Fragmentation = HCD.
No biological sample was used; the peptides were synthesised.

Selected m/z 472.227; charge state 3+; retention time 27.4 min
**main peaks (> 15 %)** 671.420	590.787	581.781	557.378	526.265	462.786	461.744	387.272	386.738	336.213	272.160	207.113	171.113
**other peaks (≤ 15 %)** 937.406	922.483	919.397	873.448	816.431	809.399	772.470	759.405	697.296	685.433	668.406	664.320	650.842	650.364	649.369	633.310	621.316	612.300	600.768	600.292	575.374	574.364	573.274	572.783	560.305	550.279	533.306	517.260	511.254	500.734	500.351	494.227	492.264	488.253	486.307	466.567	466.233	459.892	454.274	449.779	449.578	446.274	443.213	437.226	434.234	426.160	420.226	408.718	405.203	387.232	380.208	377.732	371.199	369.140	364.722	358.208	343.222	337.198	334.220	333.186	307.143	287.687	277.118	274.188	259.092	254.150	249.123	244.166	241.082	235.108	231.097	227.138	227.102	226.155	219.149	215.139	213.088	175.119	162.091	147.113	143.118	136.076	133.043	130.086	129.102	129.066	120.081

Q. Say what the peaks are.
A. 207.11 is a2, 590.79 is y9^2, 581.78 is y9-18^2, 461.74 is y7^2, 526.27 is y8^2, 120.08 is F immonium, 235.11 is b2, 129.10 is y1-18, 664.32 is y10^2, 226.16 is y2-18, 244.17 is y2, 649.37 is y5, 809.40 is y6, 517.26 is y8-18^2, 147.11 is y1, 922.48 is y7, 443.21 is y10^3, 405.20 is y6^2, 486.31 is y4, 358.21 is y3, 227.14 is y2-17, 136.08 is Y immonium, 130.09 is y1-17, 133.04 is C(cam) immonium

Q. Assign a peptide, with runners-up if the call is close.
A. SFEELC(cam)YKNPK, probability 0.99